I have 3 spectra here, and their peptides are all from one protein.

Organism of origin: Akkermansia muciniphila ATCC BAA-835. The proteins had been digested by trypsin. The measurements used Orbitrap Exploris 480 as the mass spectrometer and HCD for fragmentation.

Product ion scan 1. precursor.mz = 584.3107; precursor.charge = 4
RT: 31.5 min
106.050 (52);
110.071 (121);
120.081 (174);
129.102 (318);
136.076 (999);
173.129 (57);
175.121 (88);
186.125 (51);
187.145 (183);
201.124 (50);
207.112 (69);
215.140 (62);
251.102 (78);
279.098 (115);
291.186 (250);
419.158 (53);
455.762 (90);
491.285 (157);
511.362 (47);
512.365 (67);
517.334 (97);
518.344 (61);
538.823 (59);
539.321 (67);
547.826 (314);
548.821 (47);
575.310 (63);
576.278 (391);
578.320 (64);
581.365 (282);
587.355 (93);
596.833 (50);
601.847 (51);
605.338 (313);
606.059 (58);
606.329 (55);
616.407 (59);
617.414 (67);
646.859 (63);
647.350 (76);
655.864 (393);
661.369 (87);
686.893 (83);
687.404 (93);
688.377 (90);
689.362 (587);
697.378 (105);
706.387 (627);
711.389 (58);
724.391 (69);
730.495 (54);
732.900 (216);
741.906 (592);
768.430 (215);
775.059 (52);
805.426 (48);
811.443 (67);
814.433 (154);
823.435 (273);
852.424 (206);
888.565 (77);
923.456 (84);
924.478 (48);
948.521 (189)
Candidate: KADGGFLYATTDLATLDHRIR
Certainty: very high
Competing matches: nothing close
Fragment ions: 110.07 [immonium H]; 120.08 [immonium F]; 136.08 [immonium Y]; 175.12 [y(1)]; 187.15 [internal TL-28]; 215.14 [internal TL]; 291.19 [y(4)(2+)]; 455.76 [y(7)(2+)]; 491.29 [y(8)(2+)]; 538.82 [y(9)-18(2+)]; 539.32 [y(9)-18(2+) isotope]; 547.83 [y(9)(2+)]; 576.28 [b(6)]; 581.37 [y(4)]; 596.83 [y(10)-17(2+)]; 605.34 [y(10)(2+)]; 646.86 [y(11)-18(2+)]; 647.35 [y(11)-17(2+)]; 655.86 [y(11)(2+)]; 661.37 [a(7)]; 689.36 [b(7)]; 697.38 [y(12)-18(2+)]; 706.39 [y(12)(2+)]; 732.90 [y(13)-18(2+)]; 741.91 [y(13)(2+)]; 814.43 [y(14)-18(2+)]; 823.44 [y(14)(2+)]; 852.42 [b(8)]; 923.46 [b(9)]

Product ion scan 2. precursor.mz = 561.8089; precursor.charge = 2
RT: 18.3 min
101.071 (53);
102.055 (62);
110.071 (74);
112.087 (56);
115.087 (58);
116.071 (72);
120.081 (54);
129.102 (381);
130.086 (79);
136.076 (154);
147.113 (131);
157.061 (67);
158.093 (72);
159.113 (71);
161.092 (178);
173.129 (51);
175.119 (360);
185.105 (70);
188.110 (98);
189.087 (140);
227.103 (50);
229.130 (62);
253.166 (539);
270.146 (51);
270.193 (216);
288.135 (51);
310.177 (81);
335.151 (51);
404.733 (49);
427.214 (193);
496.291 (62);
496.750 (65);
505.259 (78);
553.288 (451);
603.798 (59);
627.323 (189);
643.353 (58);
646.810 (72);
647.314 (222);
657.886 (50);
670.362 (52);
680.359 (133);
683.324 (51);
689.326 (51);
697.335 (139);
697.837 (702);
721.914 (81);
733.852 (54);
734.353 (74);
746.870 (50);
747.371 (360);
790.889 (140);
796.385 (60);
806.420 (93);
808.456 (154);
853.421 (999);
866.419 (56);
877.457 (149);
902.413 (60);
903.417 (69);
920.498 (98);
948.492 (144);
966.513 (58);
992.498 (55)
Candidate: IRPEFYAAR
Certainty: very high
Competing matches: nothing close
Fragment ions: 102.06 [immonium E]; 112.09 [immonium R-17]; 120.08 [immonium F]; 136.08 [immonium Y]; 158.09 [y(1)-17]; 175.12 [y(1)]; 227.10 [internal PE]; 229.13 [y(2)-17]; 253.17 [b(2)-17]; 270.19 [b(2)]; 427.21 [y(7)(2+)]; 496.29 [b(4)]; 496.75 [y(8)-17(2+)]; 505.26 [y(8)(2+)]; 553.29 [parent-17(2+)]; 627.32 [y(5)]; 643.35 [b(5)]; 806.42 [b(6)]; 853.42 [y(7)]; 877.46 [b(7)]; 920.50 [a(8)]; 948.49 [b(8)]; 992.50 [y(8)-17]

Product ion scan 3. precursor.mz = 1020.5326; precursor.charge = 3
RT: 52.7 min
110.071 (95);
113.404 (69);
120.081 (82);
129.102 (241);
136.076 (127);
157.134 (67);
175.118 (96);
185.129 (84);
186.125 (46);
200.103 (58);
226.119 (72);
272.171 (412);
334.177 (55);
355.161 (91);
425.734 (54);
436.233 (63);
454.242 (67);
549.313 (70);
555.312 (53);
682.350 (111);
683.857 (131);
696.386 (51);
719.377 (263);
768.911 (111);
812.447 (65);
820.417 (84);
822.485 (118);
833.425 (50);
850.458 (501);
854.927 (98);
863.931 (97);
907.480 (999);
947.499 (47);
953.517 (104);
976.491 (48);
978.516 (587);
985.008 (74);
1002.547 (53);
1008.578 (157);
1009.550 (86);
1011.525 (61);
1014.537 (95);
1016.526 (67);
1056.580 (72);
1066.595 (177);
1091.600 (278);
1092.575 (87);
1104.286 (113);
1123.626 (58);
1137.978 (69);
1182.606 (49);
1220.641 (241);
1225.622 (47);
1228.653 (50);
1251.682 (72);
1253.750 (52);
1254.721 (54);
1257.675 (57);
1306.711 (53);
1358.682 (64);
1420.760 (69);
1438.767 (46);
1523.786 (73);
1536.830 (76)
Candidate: ALAQQVADRIGQDAVCSLEIAGPGFINFR
Certainty: very high
Competing matches: nothing close
Fragment ions: 120.08 [immonium F]; 157.13 [a(2)]; 175.12 [y(1)]; 185.13 [b(2)]; 200.10 [internal AQ]; 226.12 [internal AGP]; 425.73 [y(7)(2+)]; 436.23 [y(3)]; 454.24 [y(8)(2+)]; 549.31 [y(4)]; 683.86 [b(13)(2+)]; 696.39 [y(5)]; 719.38 [b(14)(2+)]; 768.91 [b(15)(2+)]; 820.42 [b(16)(2+)]; 833.43 [y(7)-17]; 850.46 [y(7)]; 854.93 [b(17)-18(2+)]; 863.93 [b(17)(2+)]; 907.48 [y(8)]; 953.52 [b(9)]; 976.49 [b(19)-17(2+)]; 978.52 [y(9)]; 985.01 [b(19)(2+)]; 1014.54 [parent-18(3+)]; 1066.60 [b(10)]; 1091.60 [y(10)]; 1123.63 [b(11)]; 1182.61 [b(24)(2+)]; 1220.64 [y(11)]; 1251.68 [b(12)]; 1420.76 [y(13)]; 1523.79 [y(14)]; 1536.83 [b(15)]
Probable second peptide in the scan: ALADLAKEPVPQEVIDLYGGAPLSFGIDYVIPKPIDPR/4 at m/z 1020.05, with 272.17 [y(2)]; 555.31 [b(6)]; 812.45 [b(8)]; 822.49 [y(7)]; 1008.58 [b(10)]

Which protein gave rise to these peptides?
Arginine--tRNA ligase (argS, B2UPU8).

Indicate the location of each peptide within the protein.
ALAQQVADRIGQDAVCSLEIAGPGFINFR (60-88), IRPEFYAAR (89-97), KADGGFLYATTDLATLDHRIR (319-339).

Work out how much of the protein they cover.
Of 585 residues, they cover 59 (10%).